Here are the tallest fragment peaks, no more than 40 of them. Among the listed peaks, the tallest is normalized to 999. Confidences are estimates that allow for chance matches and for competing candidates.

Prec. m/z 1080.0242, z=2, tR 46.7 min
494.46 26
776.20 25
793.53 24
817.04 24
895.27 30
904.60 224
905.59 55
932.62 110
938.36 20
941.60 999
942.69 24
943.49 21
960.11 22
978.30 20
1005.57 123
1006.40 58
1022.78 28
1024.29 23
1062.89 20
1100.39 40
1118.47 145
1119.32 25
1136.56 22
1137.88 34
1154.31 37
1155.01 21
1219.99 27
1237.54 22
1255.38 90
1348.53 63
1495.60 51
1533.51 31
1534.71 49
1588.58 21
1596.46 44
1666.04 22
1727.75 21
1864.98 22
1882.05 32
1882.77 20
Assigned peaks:
904.60  y8
1005.57  y9 +T
1118.47  y10 +L
1348.53  y12 +TE
1495.60  y13 +F
1727.75  y15 +MT
941.60  y17^2 +PG
1022.78  y18^2 +Y
1154.31  b10
1255.38  b11 +T
1100.39  y10-18
932.62  y17-18^2
895.27  b8-17
1024.29  b9-17
1136.56  b10-18
1237.54  b11-18
1534.71  b14-18
905.59  y8 13C
1006.40  y9 13C
1119.32  y10 13C
Possible identities:
  NYPGMTFTELTPEAIAEFK | 0.99
Chemical formula: C99H147N21O31S
Mass error: +2.1 ppm
Backbone bonds with an ion: 8 of 18
Source protein: 2,3-diketo-L-gulonate-binding periplasmic protein YiaO (yiaO_1, A0A136WHI4)
Protein's organism: Anaerotignum neopropionicum
Observed mass: 2158.034 Da
Residues whose order the peaks leave open: P3-G4, M5-T6, T8-E9, P12-K19

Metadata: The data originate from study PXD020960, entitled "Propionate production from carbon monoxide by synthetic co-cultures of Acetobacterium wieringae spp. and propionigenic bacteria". Organisms in this study: Acetobacterium wieringae and Anaerotignum neopropionicum DSM 3847. Cell pellets lysed in SDS buffer with sonication; 60 µg protein run shortly on SDS-PAGE, lane cut into four slices, reduced, alkylated, in-gel trypsin digested, C18 cleanup; nanoLC C18 reversed phase, LTQ-Orbitrap XL positive mode, data-dependent CID MS/MS, label-free quantitation. Experimental condition: strain: Acetobacterium wieringae strain JM + Anaerotignum neopropionicum DSM 3847; material: cell pellet; treatment: carbon monoxide with 20 mM acetate; medium: basal medium with 1 mM formate, 0.1 g/L yeast extract, 20 mM acetate, CO/N2/CO2 (50:30:20) headspace; time: day 4; extract: SDS lysate, in-gel trypsin digest; fraction: gel slice 2. The enzyme used for digestion was trypsin. The peptide ions were fragmented by CID. The fragment scans are low resolution (about ±0.5 m/z).